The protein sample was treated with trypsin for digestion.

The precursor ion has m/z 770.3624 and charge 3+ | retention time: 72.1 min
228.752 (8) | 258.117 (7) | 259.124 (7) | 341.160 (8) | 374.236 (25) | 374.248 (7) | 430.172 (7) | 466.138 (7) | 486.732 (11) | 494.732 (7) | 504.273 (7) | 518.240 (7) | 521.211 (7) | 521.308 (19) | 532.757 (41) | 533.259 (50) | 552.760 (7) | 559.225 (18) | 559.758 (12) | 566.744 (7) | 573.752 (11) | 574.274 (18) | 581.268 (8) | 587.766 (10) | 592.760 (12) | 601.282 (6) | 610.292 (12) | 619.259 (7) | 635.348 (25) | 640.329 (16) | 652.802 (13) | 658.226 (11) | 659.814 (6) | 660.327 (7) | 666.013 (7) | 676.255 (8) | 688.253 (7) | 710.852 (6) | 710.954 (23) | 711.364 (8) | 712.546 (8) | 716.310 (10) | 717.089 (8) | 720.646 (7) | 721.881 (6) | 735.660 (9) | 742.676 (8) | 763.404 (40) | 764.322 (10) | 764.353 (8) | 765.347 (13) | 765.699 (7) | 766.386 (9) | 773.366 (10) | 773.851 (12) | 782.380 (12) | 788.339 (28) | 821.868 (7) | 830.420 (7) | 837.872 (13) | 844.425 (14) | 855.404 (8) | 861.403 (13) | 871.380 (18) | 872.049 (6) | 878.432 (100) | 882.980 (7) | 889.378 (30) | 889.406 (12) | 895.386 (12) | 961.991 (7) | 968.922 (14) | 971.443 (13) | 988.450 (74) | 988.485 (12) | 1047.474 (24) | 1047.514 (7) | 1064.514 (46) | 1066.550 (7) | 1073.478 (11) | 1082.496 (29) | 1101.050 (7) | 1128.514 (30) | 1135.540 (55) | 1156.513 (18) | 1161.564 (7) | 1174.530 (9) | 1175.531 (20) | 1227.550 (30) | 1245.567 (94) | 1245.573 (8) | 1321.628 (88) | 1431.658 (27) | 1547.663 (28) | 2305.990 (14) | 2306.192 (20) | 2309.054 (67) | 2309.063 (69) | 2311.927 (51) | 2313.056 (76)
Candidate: SDDDNKLTVWAWDQNFNIK, near certain, 99%
Modified residues: none
Formula: C103H149N27O34
Error: -4.6 ppm
Matched intensity: 52%
Cleavages seen: 10 of 18
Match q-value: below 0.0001
Observed mass: 2308.065 Da
Peak assignments: y3 374.24; internal WDQ 430.17; b9²⁺ 494.73; y4-NH3 504.27; y4 521.31; y8²⁺ 532.76; y8²⁺ iso1 533.26; internal WAWD 559.23; y9-NH3²⁺ 559.76; b10²⁺ 587.77; y5 635.35; y10-NH3²⁺ 652.80; b6-NH3 658.23; y11²⁺ 710.85; y6 763.40; precursor-H2O³⁺ 764.35; b13²⁺ 773.85; b7 788.34; b14²⁺ 837.87; y7-NH3 861.40; b8-H2O 871.38; y7 878.43; b8 889.38; b9-NH3 971.44; b9 988.45; y8-NH3 1047.47; y8 1064.51; b18-NH3²⁺ 1073.48; y9 1135.54; b10-H2O 1156.51; b10 1174.53; b11-H2O 1227.55; b11 1245.57; y10 1321.63; b12 1431.66; precursor 2309.06